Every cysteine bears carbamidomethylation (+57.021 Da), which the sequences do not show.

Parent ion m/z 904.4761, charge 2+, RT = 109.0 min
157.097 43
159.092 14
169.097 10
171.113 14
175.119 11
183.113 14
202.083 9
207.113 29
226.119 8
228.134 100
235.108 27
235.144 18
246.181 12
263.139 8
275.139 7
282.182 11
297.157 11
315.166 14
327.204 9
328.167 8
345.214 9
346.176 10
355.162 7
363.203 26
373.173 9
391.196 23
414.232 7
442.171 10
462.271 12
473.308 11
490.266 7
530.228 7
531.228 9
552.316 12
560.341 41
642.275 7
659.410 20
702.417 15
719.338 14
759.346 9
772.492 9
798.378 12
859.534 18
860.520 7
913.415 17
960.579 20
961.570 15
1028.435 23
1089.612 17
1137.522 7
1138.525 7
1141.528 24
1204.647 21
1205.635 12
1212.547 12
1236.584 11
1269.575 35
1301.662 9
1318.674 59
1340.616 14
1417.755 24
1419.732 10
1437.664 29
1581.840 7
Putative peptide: GVAYVNDETSLVSNLVK (confidence 99%)
Modified residues: none | Chemical formula: C79H130N20O28 | Monoisotopic mass: 1806.9363 Da | Precursor mass error: +0.7 ppm | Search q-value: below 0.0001
Matched peaks: 246.181 [y2], 473.308 [y4], 560.341 [y5], 659.410 [y6], 772.492 [y7], 859.534 [y8], 960.579 [y9], 1089.612 [y10], 1204.647 [y11], 1318.674 [y12], 1417.755 [y13], 157.097 [b2], 228.134 [b3], 391.196 [b4], 490.266 [b5], 719.338 [b7], 1301.662 [y12-NH3], 363.203 [a4], 462.271 [a5], 171.113 [internal-VA], 202.083 [internal-SN], 207.113 [internal-AY-CO], 235.108 [internal-AY], 235.144 [internal-YV-CO], 263.139 [internal-YV], 297.157 [internal-SNL-H2O], 315.166 [internal-SNL], 327.204 [internal-NLV], 414.232 [internal-LVSN]

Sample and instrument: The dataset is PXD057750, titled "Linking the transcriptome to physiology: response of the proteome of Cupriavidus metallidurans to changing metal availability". This one is from Cupriavidus metallidurans CH34. The digesting enzyme was trypsin. These are HCD spectra acquired on Orbitrap Exploris 480.